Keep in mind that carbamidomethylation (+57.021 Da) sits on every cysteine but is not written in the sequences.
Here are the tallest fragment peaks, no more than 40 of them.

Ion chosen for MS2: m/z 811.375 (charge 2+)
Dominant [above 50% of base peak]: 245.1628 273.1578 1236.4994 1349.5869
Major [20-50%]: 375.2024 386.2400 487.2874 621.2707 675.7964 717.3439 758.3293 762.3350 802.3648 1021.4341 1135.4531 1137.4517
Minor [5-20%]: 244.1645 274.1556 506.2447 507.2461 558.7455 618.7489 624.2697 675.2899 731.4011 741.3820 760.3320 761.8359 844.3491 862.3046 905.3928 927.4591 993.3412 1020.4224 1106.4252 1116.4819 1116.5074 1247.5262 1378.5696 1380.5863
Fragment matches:
244.1645 → y(2)
245.1628 → a(2)
273.1578 → b(2)
375.2024 → y(3)
386.2400 → b(3)
487.2874 → b(4)
506.2447 → y(4)
558.7455 → b(9)^2+
618.7489 → y(10)^2+
621.2707 → y(5)
624.2697 → b(10)^2+
675.2899 → y(11)^2+
675.7964 → y(11)^2+ M+1
717.3439 → b(6)
758.3293 → y(6)
802.3648 → precursor-H2O^2+
905.3928 → y(7)
1020.4224 → y(8)
1116.5074 → b(9)
1135.4531 → y(9)
1236.4994 → y(10)
1247.5262 → b(10)
1349.5869 → y(11)
1378.5696 → b(11)
Ranked matches:
1) [Delta:H(2)C(2)]-VFITDDFHDMMPK: 0.30

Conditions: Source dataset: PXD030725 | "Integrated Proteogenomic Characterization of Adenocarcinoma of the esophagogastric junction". organism=Homo sapiens. Experimental condition: material: esophagogastric junction tissue. Digestion: trypsin. Recorded on autoflex.